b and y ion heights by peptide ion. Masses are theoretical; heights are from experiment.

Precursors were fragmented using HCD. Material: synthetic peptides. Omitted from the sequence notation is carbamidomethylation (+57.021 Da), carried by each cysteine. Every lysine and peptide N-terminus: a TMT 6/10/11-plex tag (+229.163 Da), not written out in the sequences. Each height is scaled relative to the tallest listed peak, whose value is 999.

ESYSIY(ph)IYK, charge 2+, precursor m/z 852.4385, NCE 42
```
[359.213:999] b1
[376.276:939] y1
[446.245:869] b2
[539.339:799] y2
[609.308:539] b3
[652.423:320] y3
[696.340:899] b4
[809.424:500] b5
[895.453:140] y4
[1008.537:50] y5
[1052.454:220] b6
[1095.569:60] y6
[1165.538:40] b7
[1258.632:20] y7
[1328.601:20] b8
[1345.664:20] y8
```

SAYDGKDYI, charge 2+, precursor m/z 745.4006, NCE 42
```
[317.202:599] b1
[388.239:500] b2
[540.808:50] b6++
[551.303:270] b3
[598.322:599] b7++
[666.330:999] b4
[679.853:70] b8++
[723.351:100] b5
[767.450:60] y4
[824.472:430] y5
[939.498:90] y6
[1102.562:80] y7
[1173.599:100] y8
```

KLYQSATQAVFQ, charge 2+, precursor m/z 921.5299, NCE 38
```
[147.076:220] y1
[294.145:250] y2
[575.355:380] b6++
[587.428:150] b1
[625.879:589] b7++
[689.908:999] b8++
[700.512:90] b2
[725.427:569] b9++
[774.961:50] b10++
[863.576:70] b3
[991.634:110] b4
[1078.666:70] b5
[1149.703:80] b6
[1250.751:70] b7
[1378.809:40] b8
[1449.847:30] b9
```

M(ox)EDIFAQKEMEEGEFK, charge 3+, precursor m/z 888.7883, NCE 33
```
[376.276:908] y1
[377.206:182] b1
[506.248:91] b2
[523.344:818] y2
[621.275:454] b3
[652.387:182] y3
[709.408:999] y4
[719.394:182] b8++
[734.359:182] b4
[783.916:272] b9++
[792.921:454] y9++
[838.451:818] y5
[849.436:272] b10++
[856.950:636] y10++
[881.428:182] b5
[892.469:454] y11++
[913.957:272] b11++
[966.003:454] y12++
[967.493:272] y6
[978.478:182] b12++
[1022.545:818] y13++
[1071.510:182] b14++
[1080.058:272] y14++
[1098.534:363] y7
[1144.580:363] y15++
[1227.576:272] y8
```

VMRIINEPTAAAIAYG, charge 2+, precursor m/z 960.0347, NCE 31
```
[239.103:70] y2
[310.140:20] y3
[329.239:10] b1
[591.847:10] b8++
[642.371:40] b9++
[677.889:130] b10++
[713.408:470] b11++
[748.926:999] b12++
[805.469:440] b13++
[840.987:370] b14++
[842.548:10] b5
[922.519:50] b15++
[956.591:10] b6
[1085.634:40] b7
[1354.771:20] b10
[1425.809:20] b11
[1496.846:50] b12
[1609.930:10] b13
[1680.967:10] b14
```

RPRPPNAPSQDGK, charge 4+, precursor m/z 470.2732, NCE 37
```
[188.642:30] y1++
[193.639:30] b1++
[217.152:40] y2++
[274.666:10] y3++
[316.529:170] b6+++
[320.216:30] b3++
[340.208:230] b7+++
[372.559:210] b8+++
[376.276:310] y1
[386.271:60] b1
[401.570:220] b9+++
[417.269:20] b5++
[430.737:20] y6++
[433.297:999] y2
[444.256:60] b10+++
[474.290:470] b6++
[482.599:70] b11+++
[509.809:659] b7++
[548.324:749] y3
[558.335:60] b8++
[601.851:400] b9++
[639.425:20] b3
[665.881:80] b10++
[676.383:60] y4
[723.394:20] b11++
[763.415:70] y5
```

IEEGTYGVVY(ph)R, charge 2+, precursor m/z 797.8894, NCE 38
```
[175.119:999] y1
[343.254:899] b1
[418.149:200] y2
[472.297:679] b2
[517.217:210] y3
[601.339:470] b3
[616.285:60] y4
[658.361:220] b4
[673.307:340] y5
[759.409:440] b5
[836.370:190] y6
[922.472:250] b6
[937.418:80] y7
[979.493:779] b7
[994.439:410] y8
[1078.562:400] b8
[1123.482:160] y9
[1177.630:170] b9
[1252.525:120] y10
[1420.660:190] b10
```

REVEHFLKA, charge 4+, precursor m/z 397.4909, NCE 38
```
[193.639:20] b1++
[258.161:80] b2++
[294.166:60] b5+++
[307.695:60] b3++
[358.217:470] y7+++
[372.216:949] b4++
[440.746:999] b5++
[447.313:729] y2
[514.280:80] b6++
[515.314:30] b2
[560.397:190] y3
[614.382:20] b3
[707.465:30] y4
[743.425:200] b4
[880.484:50] b5
```

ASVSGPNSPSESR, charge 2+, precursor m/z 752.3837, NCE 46
```
[175.119:539] y1
[262.151:829] y2
[301.207:639] b1
[388.239:999] b2
[391.194:50] y3
[437.207:10] y8++
[478.226:40] y4
[487.308:440] b3
[574.340:450] b4
[575.278:290] y5
[602.284:20] y12++
[631.361:649] b5
[662.310:130] y6
[728.414:20] b6
[776.353:30] y7
[842.457:190] b7
[873.406:110] y8
[929.489:70] b8
[930.428:140] y9
[1017.460:150] y10
[1116.528:50] y11
[1203.560:70] y12
```

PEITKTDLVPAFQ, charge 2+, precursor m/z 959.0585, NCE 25
```
[147.076:30] y1
[294.145:80] y2
[456.266:20] b2
[462.235:589] y4
[561.303:20] y5
[569.350:20] b3
[622.369:280] b7++
[670.397:20] b4
[674.387:10] y6
[678.911:140] b8++
[728.445:999] b9++
[776.971:50] b10++
[812.490:280] b11++
[886.024:390] b12++
[1243.730:30] b7
[1348.767:10] y10
[1356.814:50] b8
[1455.882:350] b9
```